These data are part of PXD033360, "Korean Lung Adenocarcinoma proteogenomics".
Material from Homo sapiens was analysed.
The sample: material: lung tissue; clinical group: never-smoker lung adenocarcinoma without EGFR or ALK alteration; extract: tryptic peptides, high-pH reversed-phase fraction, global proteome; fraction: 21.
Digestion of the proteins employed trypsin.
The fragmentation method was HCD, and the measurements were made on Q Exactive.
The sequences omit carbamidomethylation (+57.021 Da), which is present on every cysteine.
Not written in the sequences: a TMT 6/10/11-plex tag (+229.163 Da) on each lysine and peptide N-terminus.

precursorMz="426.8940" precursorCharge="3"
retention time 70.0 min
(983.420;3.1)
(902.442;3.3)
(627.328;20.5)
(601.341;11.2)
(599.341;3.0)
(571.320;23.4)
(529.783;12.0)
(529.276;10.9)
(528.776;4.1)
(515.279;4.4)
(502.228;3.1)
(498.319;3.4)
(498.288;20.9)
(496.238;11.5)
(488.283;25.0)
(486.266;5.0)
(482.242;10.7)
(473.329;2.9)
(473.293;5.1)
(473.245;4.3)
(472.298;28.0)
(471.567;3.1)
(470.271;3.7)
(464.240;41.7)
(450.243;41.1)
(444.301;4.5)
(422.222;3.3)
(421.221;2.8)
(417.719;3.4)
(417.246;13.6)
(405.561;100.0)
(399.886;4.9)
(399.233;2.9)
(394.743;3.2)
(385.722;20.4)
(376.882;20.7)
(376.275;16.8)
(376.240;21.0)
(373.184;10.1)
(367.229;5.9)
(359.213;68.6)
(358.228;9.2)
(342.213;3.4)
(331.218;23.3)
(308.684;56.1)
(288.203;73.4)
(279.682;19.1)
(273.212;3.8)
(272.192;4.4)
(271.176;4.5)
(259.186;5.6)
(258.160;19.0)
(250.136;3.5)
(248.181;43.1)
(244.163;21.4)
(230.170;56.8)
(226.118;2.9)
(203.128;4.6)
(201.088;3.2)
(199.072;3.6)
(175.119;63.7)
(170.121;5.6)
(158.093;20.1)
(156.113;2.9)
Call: EREM[Oxidation]AEIR, 0.99
Chemical formula: C49[13C]4H92N15[15N]O18S
Theoretical neutral mass: 1277.6601 Da
Mass error: +0.1 ppm
Bonds covered: 6 of 7
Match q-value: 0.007
Neutral mass: 1277.660 Da
Residues whose order the peaks leave open: E3-M4
Peak identities:
y1: 175.119
y2: 288.203
y3: 417.246
y4: 488.283
b1: 359.213
b2^2: 258.160
b6^2: 496.238
y1-NH3: 158.093
y2-NH3: 271.176
y3-H2O: 399.233
y4-H2O: 470.271
y5-CH4SO: 571.320
b2-NH3: 498.288
b3-NH3: 627.328
a1: 331.218
precursor-CH4SO^3: 405.561
precursor-NH3^3: 421.221
intact tag: 230.170